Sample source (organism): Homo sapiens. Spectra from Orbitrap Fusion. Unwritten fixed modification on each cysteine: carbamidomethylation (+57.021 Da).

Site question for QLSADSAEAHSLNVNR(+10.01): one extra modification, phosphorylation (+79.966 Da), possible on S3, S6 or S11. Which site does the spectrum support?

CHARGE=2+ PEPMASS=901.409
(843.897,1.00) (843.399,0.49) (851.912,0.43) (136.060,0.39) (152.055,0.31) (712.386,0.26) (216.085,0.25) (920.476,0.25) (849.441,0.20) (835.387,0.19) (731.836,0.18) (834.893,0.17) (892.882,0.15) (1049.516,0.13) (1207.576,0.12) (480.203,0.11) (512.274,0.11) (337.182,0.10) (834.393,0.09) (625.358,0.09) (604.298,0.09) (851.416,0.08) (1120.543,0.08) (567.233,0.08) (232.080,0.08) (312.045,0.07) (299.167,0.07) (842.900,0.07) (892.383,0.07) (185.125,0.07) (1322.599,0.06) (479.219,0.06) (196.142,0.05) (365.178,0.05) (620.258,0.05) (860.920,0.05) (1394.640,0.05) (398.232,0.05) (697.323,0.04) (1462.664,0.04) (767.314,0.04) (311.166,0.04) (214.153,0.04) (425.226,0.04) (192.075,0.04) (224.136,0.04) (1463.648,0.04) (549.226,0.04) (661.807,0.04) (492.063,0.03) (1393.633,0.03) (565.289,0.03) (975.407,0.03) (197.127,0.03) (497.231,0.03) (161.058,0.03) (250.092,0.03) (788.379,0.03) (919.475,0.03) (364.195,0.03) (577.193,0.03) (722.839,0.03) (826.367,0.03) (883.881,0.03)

The fragment evidence, y(11)++ at 604.298, y(11) at 1207.576 and y(12) at 1322.599, agrees with S3 but not with S6. Localization to S3 is in line with y(6) at 712.386, y(7) at 849.441 and y(8) at 920.476; localization to S11 is not. The position is S3, as in QLS(+79.97)ADSAEAHSLNVNR(+10.01).

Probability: 99%
Ions assigned:
185.125 → y(1) +R(+10.01)
299.167 → y(2) +N
398.232 → y(3) +V
512.274 → y(4) +N
625.358 → y(5) +L
712.386 → y(6) +S
849.441 → y(7) +H
920.476 → y(8) +A
1049.516 → y(9) +E
1120.543 → y(10) +A
1207.576 → y(11) +S
604.298 → y(11)++
1322.599 → y(12) +D
661.807 → y(12)++
1393.633 → y(13) +A
697.323 → y(13)++
1462.664 → y(14)-H3PO4
731.836 → y(14)-H3PO4++
788.379 → y(15)-H3PO4++
224.136 → b(2)-H2O
311.166 → b(3)-H3PO4
497.231 → b(5)-H3PO4
577.193 → b(5)-H2O
214.153 → a(2)
892.383 → precursor-H2O++
892.882 → precursor-NH3++
1394.640 → y(13) 13C
1463.648 → y(14)-H3PO4 13C